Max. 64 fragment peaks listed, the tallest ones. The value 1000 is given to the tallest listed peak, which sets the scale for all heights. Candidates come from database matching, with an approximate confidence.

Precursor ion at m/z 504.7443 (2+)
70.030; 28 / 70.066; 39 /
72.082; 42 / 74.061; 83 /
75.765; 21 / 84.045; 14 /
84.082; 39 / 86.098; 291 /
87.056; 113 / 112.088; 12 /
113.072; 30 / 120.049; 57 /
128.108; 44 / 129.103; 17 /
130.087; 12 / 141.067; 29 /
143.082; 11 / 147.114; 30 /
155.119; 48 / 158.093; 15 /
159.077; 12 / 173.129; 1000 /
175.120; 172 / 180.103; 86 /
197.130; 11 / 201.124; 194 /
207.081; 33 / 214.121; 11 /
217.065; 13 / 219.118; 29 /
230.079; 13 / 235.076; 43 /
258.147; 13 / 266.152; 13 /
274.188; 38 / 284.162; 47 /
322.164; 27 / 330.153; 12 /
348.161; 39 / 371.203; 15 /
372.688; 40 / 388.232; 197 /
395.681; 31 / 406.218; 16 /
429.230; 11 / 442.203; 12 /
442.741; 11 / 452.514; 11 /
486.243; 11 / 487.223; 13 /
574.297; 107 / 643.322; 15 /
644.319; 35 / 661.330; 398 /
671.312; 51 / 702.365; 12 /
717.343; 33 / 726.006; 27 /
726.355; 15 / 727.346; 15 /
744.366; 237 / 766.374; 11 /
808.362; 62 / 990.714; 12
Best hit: SLM(+15.99)SADNVR
Certainty: 99%
Modified residues: oxidation on M3 | Precursor mass error: +3.4 ppm | Intensity explained: 77% | Bonds covered: 6 of 8 | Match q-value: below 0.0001 | Source protein: ATP-dependent RNA helicase DHX15 (DHX15, O43143) | Organism: Homo sapiens | Precursor neutral mass: 1007.474 Da
Labelled peaks: 173.129 -> a2, 661.330 -> y6, 86.098 -> immonium L/I, 744.366 -> y7-CH4SO, 388.232 -> y3, 201.124 -> b2, 175.120 -> y1, 87.056 -> immonium N, 574.297 -> y5, 808.362 -> y7, 284.162 -> b3-CH4SO, 235.076 -> internal M(+15.99)S, 72.082 -> immonium V, 348.161 -> b3, 274.188 -> y2, 207.081 -> internal M(+15.99)S-CO, 395.681 -> y7-H2O(2+), 141.067 -> internal SA-H2O, 322.164 -> y6-H2O(2+), 371.203 -> y3-NH3, 643.322 -> y6-H2O, 158.093 -> y1-NH3, 217.065 -> internal M(+15.99)S-H2O, 230.079 -> internal DN, 112.088 -> immonium R-NH3, 159.077 -> internal SA, 330.153 -> b3-H2O, 214.121 -> internal NV

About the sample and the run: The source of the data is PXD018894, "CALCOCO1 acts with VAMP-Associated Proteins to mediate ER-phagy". Sample source (organism): Homo sapiens. The sample: strain: Flp-In T-REx HEK293; material: cell lysate; genotype: stable expression of EGFP-CALCOCO1; treatment: bait: EGFP-CALCOCO1; extract: GFP immunoprecipitate. Protease used: trypsin. Spectra from Q Exactive, fragmentation method HCD.